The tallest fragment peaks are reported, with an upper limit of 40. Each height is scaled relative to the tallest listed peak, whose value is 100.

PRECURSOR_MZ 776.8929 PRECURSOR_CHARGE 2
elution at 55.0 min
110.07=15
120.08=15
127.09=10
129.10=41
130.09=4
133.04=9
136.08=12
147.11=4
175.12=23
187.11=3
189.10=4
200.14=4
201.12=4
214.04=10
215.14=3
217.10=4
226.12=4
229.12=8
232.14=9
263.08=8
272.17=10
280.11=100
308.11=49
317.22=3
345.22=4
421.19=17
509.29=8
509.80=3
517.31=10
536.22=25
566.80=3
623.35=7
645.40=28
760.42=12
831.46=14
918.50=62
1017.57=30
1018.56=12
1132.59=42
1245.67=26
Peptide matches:
1) C[Carbamidomethyl]FLDVSADKTALGR (almost certain, 99%)
Theoretical neutral mass: 1551.7715 Da; Precursor mass error: -0.2 ppm; Intensity explained: 77%; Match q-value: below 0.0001; Protein: Peptidyl-prolyl cis-trans isomerase (DPMN_034982, A0A9D4RLG6); Precursor neutral mass: 1551.771 Da; Order taken from the database: C1-F2, T10-A11
Identified fragments: a2 at 280.11, y9 at 918.50, b2 at 308.11, y11 at 1132.59, y10 at 1017.57, y6 at 645.40, y12 at 1245.67, b4 at 536.22, y1 at 175.12, b3 at 421.19, immonium F at 120.08, y8 at 831.46, y7 at 760.42, y5 at 517.31, a1 at 133.04, y2 at 232.14, int(LD) at 229.12, y10^2 at 509.29, y12^2 at 623.35, int(LD-CO) at 201.12, y3 at 345.22, int(VS) at 187.11, y11^2 at 566.80

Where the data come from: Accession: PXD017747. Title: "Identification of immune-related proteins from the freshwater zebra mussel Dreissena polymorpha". The specimen is from Dreissena polymorpha. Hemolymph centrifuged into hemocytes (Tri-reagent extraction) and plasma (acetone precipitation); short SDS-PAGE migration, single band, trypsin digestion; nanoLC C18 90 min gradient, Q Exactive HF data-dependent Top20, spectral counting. Cleaved with trypsin. Mass spectrometer used: Q Exactive HF.